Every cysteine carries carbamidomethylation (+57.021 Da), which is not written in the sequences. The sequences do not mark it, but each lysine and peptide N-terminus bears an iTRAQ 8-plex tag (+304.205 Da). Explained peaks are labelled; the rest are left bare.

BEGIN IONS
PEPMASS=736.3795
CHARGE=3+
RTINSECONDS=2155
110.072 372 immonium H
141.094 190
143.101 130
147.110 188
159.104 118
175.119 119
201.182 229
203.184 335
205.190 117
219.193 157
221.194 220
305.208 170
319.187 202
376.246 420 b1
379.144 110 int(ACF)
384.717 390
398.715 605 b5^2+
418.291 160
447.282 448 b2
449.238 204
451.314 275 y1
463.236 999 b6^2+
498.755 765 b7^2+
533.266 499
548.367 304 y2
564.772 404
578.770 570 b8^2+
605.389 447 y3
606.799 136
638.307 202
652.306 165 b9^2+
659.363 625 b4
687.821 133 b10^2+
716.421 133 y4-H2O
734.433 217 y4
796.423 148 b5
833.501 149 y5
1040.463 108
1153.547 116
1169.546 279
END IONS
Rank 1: AAPDHEACFAVEGPK (confidence 99%)
PTMs: only the fixed ones | Cleavages seen: 13 of 14 | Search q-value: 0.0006 | Measured neutral mass: 2206.117 Da | Order not fixed by the main ion series: P3-D4

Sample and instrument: Origin (species): Sus scrofa domesticus. Enzymatic digestion was performed using trypsin. Spectra were recorded on Orbitrap Fusion using HCD fragmentation.